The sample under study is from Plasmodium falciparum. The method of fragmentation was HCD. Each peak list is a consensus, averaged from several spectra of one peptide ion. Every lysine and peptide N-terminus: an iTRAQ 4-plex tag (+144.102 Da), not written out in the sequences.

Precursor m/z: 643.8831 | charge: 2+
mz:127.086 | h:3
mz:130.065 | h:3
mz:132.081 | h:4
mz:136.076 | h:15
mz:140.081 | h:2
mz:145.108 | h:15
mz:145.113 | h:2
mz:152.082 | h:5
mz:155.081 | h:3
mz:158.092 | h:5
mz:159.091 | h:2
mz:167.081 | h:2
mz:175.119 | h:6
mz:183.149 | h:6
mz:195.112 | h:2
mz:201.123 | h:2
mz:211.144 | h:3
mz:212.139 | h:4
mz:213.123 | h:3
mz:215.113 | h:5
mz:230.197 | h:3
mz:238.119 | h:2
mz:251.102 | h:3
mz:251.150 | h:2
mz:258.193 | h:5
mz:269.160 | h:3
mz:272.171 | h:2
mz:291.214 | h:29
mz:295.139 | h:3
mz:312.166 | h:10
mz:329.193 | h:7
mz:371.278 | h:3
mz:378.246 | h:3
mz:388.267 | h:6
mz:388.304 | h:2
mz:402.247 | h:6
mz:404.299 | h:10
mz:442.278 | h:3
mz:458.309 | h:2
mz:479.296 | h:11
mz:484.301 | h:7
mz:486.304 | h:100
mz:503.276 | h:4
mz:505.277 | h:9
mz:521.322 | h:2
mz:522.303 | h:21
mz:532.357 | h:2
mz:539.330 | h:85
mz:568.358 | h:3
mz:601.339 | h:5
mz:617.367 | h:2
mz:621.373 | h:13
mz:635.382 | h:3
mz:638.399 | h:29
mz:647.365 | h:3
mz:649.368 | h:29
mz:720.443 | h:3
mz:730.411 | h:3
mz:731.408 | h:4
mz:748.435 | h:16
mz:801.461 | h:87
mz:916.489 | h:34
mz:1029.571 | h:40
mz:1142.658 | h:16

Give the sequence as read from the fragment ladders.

From precursor m/z 643.8831 and charge 2+, the neutral mass comes to 1285.752 Da.

For the y series, read from the C-terminus and start from water plus a proton (19.018):
y1 175.119: +156.101 = R
y2 272.171: +97.052 = P
y3 329.193: +57.022 = G
y4 442.278: +113.085 = L/I
y5 539.330: +97.052 = P
y6 638.399: +99.069 = V
y7 801.461: +163.062 = Y
y8 916.489: +115.028 = D
y9 1029.571: +113.082 = L/I
The gap from the last y ion to the whole peptide (MH+) is 257.19, which corresponds to L/I with the terminal +144.10

Start at 1.007 (a proton) and follow the b series from the N-terminus:
b1 258.193: +257.186 = L/I with the terminal +144.10
b2 371.278: +113.085 = L/I
b3 486.304: +115.026 = D
b4 649.368: +163.064 = Y
b5 748.435: +99.067 = V

The spectrum matches LLDYVPIGPR, whose calculated mass is 1285.752 Da. The ladders do not distinguish L from I.

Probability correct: 99%
Fragment matches: 127.086 (internal-GP-CO), 136.076 (Imm-Y), 145.108 (cleaved tag), 155.081 (internal-GP), 158.092 (y_1-NH3), 175.119 (y_1), 183.149 (internal-PI-CO), 211.144 (internal-PI), 230.197 (a_1), 258.193 (b_1), 272.171 (y_2), 312.166 (y_3-NH3), 329.193 (y_3), 371.278 (b_2), 442.278 (y_4), 458.309 (a_3), 486.304 (b_3), 522.303 (y_5-NH3), 539.330 (y_5), 621.373 (y_6-NH3), 638.399 (y_6), 649.368 (b_4), 720.443 (a_5), 748.435 (b_5), 801.461 (y_7), 916.489 (y_8), 1029.571 (y_9)